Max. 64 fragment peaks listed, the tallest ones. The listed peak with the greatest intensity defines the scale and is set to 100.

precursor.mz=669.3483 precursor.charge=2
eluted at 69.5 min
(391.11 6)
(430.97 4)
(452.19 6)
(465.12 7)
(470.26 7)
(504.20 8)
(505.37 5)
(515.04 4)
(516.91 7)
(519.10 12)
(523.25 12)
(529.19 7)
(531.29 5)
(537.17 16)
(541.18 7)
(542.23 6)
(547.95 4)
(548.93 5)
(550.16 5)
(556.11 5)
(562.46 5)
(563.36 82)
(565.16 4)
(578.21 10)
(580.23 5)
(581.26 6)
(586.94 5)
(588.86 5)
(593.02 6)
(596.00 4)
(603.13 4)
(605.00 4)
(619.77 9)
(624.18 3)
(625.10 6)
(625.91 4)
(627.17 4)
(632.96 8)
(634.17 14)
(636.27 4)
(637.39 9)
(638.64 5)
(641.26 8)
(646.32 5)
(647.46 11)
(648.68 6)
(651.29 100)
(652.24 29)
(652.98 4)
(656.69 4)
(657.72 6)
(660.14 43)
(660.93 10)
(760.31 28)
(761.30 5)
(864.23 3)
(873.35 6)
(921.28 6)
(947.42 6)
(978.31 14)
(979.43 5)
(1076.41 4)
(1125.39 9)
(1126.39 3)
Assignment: VLFGGM[Oxidation]NVLESR
P(correct): 99%
Mods: oxidation on M6 | Molecular formula: C58H96N16O18S | Mass error: +0.8 ppm | Backbone bonds with an ion: 8 of 11 | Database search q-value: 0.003 | Protein's organism: Escherichia coli | Observed mass: 1336.682 Da | Order not shown by the fragments: M6-V8, S11-R12
Labelled peaks: {"391.11": "y3", "504.20": "y4", "563.36": "y10^2", "619.77": "y11^2", "660.14": "parent-H2O^2", "864.23": "y7", "921.28": "y8", "947.42": "b9", "978.31": "y9", "979.43": "y9 13C", "1076.41": "b10", "1125.39": "y10", "1126.39": "y10 13C"}

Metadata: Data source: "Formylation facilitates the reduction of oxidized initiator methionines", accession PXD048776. Sample origin: Escherichia coli. Enzyme used for proteolysis: trypsin. MS/MS fragmentation: CID. MS2 resolution: low (0.5 m/z tolerance).